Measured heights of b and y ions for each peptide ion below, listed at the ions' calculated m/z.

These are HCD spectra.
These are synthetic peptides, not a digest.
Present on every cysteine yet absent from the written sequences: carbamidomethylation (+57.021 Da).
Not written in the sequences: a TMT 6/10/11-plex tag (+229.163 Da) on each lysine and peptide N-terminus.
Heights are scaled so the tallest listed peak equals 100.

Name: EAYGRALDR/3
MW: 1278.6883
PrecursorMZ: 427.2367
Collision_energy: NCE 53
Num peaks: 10
175.119 100 y(1)
290.146 9 y(2)
359.213 72 b(1)
403.230 3 y(3)
403.722 3 b(5)(2+)
430.250 25 b(2)
439.240 3 b(6)(2+)
474.267 8 y(4)
593.313 3 b(3)
650.335 2 b(4)

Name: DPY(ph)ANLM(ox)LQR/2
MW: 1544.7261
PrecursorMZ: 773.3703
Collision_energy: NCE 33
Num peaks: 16
175.119 11 y(1)
303.178 3 y(2)
345.197 100 b(1)
416.262 4 y(3)
442.250 1 b(2)
563.297 1 y(4)
601.275 4 y(9)(2+)
676.381 1 y(5)
685.280 1 b(3)
756.317 2 b(4)
861.461 1 y(7)
870.360 4 b(5)
983.444 4 b(6)
1130.479 1 b(7)
1201.544 18 y(9)
1371.622 1 b(9)

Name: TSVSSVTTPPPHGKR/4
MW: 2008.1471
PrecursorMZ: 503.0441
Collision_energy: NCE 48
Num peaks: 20
175.119 54 y(1)
295.203 4 y(3)(2+)
307.526 9 y(6)(3+)
331.218 24 b(1)
363.732 9 y(4)(2+)
412.259 48 y(5)(2+)
418.250 96 b(2)
460.785 100 y(6)(2+)
509.311 77 y(7)(2+)
517.318 51 b(3)
559.835 9 y(8)(2+)
589.398 6 y(3)
604.350 55 b(4)
610.359 5 y(9)(2+)
691.382 56 b(5)
726.457 8 y(4)
790.451 9 b(6)
823.510 27 y(5)
920.563 20 y(6)
1017.616 4 y(7)

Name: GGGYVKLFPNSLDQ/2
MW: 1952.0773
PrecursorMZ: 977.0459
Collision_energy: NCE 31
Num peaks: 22
147.076 4 y(1)
262.103 8 y(2)
287.192 6 b(1)
344.213 4 b(2)
375.187 1 y(3)
401.235 4 b(3)
462.219 3 y(4)
564.298 9 b(4)
567.358 39 b(7)(2+)
640.892 100 b(8)(2+)
663.366 11 b(5)
673.315 34 y(6)
689.418 3 b(9)(2+)
746.440 24 b(10)(2+)
789.956 29 b(11)(2+)
820.384 8 y(7)
846.498 20 b(12)(2+)
904.011 78 b(13)(2+)
1020.624 9 b(6)
1133.708 12 b(7)
1280.777 16 b(8)
1290.725 2 y(9)

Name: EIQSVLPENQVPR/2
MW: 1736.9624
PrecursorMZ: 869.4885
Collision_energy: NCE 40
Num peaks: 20
175.119 18 y(1)
272.172 39 y(2)
359.213 100 b(1)
371.240 9 y(3)
472.297 30 b(2)
499.299 6 y(4)
600.355 38 b(3)
613.342 29 y(5)
687.387 58 b(4)
742.384 3 y(6)
786.456 46 b(5)
839.437 32 y(7)
899.540 39 b(6)
952.521 14 y(8)
1051.589 6 y(9)
1125.635 2 b(8)
1138.621 14 y(10)
1239.678 2 b(9)
1266.680 9 y(11)
1379.764 11 y(12)